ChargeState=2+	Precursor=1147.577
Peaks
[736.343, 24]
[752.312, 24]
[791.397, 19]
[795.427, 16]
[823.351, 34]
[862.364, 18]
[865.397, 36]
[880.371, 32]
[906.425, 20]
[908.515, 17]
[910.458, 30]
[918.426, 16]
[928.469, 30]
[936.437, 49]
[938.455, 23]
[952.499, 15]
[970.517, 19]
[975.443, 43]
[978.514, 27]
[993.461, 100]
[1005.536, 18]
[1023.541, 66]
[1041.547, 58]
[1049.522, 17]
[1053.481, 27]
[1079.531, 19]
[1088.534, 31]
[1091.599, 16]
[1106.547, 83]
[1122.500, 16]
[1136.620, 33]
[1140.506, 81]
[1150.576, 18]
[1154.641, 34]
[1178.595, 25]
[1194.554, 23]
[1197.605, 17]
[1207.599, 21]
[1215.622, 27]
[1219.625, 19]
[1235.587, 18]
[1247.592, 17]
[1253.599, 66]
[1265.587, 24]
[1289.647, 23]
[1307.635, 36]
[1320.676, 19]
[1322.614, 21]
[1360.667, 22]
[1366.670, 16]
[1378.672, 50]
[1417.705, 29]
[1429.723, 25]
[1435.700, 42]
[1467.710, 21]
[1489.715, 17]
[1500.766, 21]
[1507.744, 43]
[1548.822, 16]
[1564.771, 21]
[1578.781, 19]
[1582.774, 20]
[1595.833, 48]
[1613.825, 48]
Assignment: LADVAELDTLLSDKEYEAGLE (probable, 90%)
Elemental formula: C100H160N22O39 | Calculated mass: 2293.1213 Da | Cleavages seen: 8 of 20 | Protein's organism: Clostridioides difficile | Observed mass: 2293.139 Da | Stretches of unproven order: L1-L7, K14-E15, Y16-E21
Assigned peaks:
- y8, 938.455
- y9, 1053.481
- y10, 1140.506
- y11, 1253.599
- y12, 1366.670
- y13, 1467.710
- y14, 1582.774
- b9, 928.469
- b10, 1041.547
- b11, 1154.641
- b15, 1613.825
- y10-H2O, 1122.500
- y11-H2O, 1235.587
- y14-H2O, 1564.771
- b9-H2O, 910.458
- b10-H2O, 1023.541
- b11-H2O, 1136.620
- b15-H2O, 1595.833

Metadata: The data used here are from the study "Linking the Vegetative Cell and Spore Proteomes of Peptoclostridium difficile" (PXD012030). The material is from Clostridioides difficile 630. Sample conditions: strain: 630; method: 15N metabolic labelling; ZIC-HILIC fractionation; nanoLC FT-ICR MS/MS. The sample was digested using trypsin.